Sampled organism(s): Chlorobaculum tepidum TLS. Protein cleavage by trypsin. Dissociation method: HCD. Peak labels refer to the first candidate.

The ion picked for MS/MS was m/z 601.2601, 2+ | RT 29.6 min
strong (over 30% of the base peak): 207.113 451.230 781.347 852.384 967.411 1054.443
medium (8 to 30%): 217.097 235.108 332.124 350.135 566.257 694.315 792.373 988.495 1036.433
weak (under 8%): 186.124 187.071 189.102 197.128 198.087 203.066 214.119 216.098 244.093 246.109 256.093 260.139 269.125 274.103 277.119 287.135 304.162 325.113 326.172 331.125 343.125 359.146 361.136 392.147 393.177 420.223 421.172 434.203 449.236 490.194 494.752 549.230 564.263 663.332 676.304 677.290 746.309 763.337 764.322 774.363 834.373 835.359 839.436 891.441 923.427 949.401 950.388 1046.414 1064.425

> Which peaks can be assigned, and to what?
m/z 304.162: y2
m/z 451.230: y3
m/z 566.257: y4
m/z 694.315: y5
m/z 781.347: y6
m/z 852.384: y7
m/z 967.411: y8
m/z 1054.443: y9
m/z 235.108: b2
m/z 350.135: b3
m/z 421.172: b4
m/z 287.135: y2-NH3
m/z 434.203: y3-NH3
m/z 549.230: y4-NH3
m/z 676.304: y5-H2O
m/z 677.290: y5-NH3
m/z 763.337: y6-H2O
m/z 764.322: y6-NH3
m/z 834.373: y7-H2O
m/z 835.359: y7-NH3
m/z 949.401: y8-H2O
m/z 950.388: y8-NH3
m/z 1036.433: y9-H2O
m/z 217.097: b2-H2O
m/z 332.124: b3-H2O
m/z 490.194: b5-H2O
m/z 207.113: a2
m/z 393.177: a4
m/z 187.071: internal-DA
m/z 198.087: internal-SQ-H2O
m/z 203.066: internal-SD
m/z 216.098: internal-SQ
m/z 244.093: internal-QD
m/z 256.093: internal-SDA-H2O
m/z 274.103: internal-SDA
m/z 277.119: internal-FE
m/z 331.125: internal-SQD
m/z 361.136: internal-SDAS
m/z 392.147: internal-DFE

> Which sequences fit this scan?
- FSDASQDFER: 0.99

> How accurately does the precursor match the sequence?
That is an error of +0.8 ppm, since the calculated m/z is 601.2596.

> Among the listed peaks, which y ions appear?
y2, y3, y4, y5, y6, y7, y8 and y9.

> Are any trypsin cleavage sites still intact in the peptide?
No missed sites.